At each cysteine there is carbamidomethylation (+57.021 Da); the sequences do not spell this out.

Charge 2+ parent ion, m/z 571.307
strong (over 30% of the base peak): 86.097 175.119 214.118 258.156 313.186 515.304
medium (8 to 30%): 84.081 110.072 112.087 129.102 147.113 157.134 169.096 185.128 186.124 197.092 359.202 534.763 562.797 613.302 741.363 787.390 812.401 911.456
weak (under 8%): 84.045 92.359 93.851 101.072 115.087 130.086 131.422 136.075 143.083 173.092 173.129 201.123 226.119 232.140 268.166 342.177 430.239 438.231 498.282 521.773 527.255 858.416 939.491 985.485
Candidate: VNVAQDRPSR - 0.99
Modifications: none
Monoisotopic mass: 1140.6000 Da
Explained intensity: 53%
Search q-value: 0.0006
Protein: RRM domain-containing protein (LOC100811487, A0A0R0JQU1)
Order not shown by the fragments: A4-D6, P8-S9
Fragment annotation: 84.05 Q-NH3 immonium, 101.07 Q immonium, 112.09 R-NH3 immonium, 175.12 y1, 186.12 a2, 197.09 b2-NH3, 214.12 b2, 313.19 b3, 342.18 y3-NH3, 359.20 y3, 498.28 y4-NH3, 515.30 y4, 521.77 y9(2+), 562.80 parent-NH3(2+), 613.30 y5-NH3, 741.36 y6-NH3, 812.40 y7-NH3

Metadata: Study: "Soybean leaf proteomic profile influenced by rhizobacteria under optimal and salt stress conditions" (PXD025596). Sample from Glycine max. Sample details: material: leaf; setting: growth chamber, vermiculite; time: 28 days after planting. Protease: trypsin. The spectra were recorded on Q Exactive HF.